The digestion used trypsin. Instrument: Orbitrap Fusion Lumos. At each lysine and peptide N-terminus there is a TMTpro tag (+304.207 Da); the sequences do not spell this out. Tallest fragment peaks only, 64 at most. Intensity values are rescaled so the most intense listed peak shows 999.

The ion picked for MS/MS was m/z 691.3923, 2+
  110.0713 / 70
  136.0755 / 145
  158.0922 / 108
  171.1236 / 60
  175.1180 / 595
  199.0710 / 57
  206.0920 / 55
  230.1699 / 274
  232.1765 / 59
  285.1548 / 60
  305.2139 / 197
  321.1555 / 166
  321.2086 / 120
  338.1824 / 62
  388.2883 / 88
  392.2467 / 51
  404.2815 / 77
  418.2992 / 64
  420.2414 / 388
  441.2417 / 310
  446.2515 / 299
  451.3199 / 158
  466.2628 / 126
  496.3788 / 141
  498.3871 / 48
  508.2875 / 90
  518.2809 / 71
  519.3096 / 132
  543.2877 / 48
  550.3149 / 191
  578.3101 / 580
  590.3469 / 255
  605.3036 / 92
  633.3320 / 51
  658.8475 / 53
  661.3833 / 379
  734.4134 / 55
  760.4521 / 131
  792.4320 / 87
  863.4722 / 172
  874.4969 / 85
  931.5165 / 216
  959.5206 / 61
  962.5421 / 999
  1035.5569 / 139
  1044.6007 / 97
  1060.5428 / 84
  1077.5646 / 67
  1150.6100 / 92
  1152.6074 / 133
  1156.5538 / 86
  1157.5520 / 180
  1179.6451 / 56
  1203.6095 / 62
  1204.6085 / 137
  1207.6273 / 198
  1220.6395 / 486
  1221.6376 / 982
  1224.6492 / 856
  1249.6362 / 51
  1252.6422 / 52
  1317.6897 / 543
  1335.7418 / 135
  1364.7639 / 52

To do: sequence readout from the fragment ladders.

Precursor: m/z 691.3923; charge: 2+; neutral mass: 1380.770 Da.

Series: y; read from: C-terminus; start: water plus a proton (19.018):
y1 175.1180: +156.1002 = R
y2 338.1824: +163.0644 = Y
y4 508.2875: +170.1051 = possibly A + V, or G + L/I (order not shown)
y ion 792.4320: +284.1445 = possibly F + H, or Q + R (order not shown)
y ion 863.4722: +71.0402 = A
y ion 962.5421: +99.0699 = V
Mass difference, last y ion to MH+: 419.24 = D with the terminal +304.21

b series from the N-terminal end, starting value H+ (1.007):
b1 420.2414: +419.2341 = D with the terminal +304.21
b2 519.3096: +99.0682 = V
b3 590.3469: +71.0373 = A
b4 661.3833: +71.0364 = A
b5 760.4521: +99.0688 = V
b6 874.4969: +114.0448 = N
b7 931.5165: +57.0196 = G
b8 1044.6007: +113.0842 = L/I
How far from the last b ion to MH+ minus water? 319.17 = possibly R + Y (order not shown)

The match is DVAAVNGLYR (calculated mass 1380.769 Da). These steps cannot tell L from I.

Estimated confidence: high
Assignments: 175.12 y1, 338.18 y2, 508.29 y4, 792.43 y7, 863.47 y8, 962.54 y9, 420.24 b1, 519.31 b2, 590.35 b3, 661.38 b4, 760.45 b5, 874.50 b6, 931.52 b7, 1044.60 b8, 158.09 y1-NH3, 321.16 y2-NH3, 605.30 y5-NH3, 392.25 a1, 285.15 int(AVN), 136.08 Y immonium, 305.21 whole tag